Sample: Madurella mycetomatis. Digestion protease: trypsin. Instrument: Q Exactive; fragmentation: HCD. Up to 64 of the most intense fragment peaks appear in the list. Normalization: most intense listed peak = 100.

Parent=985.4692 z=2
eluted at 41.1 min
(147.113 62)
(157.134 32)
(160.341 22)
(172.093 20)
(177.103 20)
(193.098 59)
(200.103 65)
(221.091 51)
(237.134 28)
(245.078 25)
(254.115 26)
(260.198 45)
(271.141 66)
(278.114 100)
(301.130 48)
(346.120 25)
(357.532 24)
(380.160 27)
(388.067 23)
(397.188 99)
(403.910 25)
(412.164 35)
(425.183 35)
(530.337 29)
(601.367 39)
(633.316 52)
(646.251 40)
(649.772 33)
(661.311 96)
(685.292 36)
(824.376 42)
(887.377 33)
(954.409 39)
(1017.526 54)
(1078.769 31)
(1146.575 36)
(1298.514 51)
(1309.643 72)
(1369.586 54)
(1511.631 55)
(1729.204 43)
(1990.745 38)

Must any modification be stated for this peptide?
No modification to report.

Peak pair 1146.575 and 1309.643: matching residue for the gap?
That is a gap of 163.068, so it matches tyrosine (Y) (residue mass 163.063).

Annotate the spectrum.
y1 at 147.113 | a2 at 193.098 | internal AQ at 200.103 | b2 at 221.091 | internal VH at 237.134 | internal DE at 245.078 | y2 at 260.198 | internal AAQ at 271.141 | b3 at 278.114 | internal HY at 301.130 | a4 at 397.188 | b4 at 425.183 | y6 at 601.367 | a6 at 633.316 | b11++ at 649.772 | b6 at 661.311 | b12++ at 685.292 | b7 at 824.376 | y10 at 1017.526 | y11 at 1146.575 | y12 at 1309.643 | b12 at 1369.586

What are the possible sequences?
GYGFVHYETDEAAAQAIK [99%]

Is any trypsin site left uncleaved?
Zero missed sites.

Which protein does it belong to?
Polyadenylate-binding protein (MMYC01_207525, A0A175VW94), residues 194 to 211.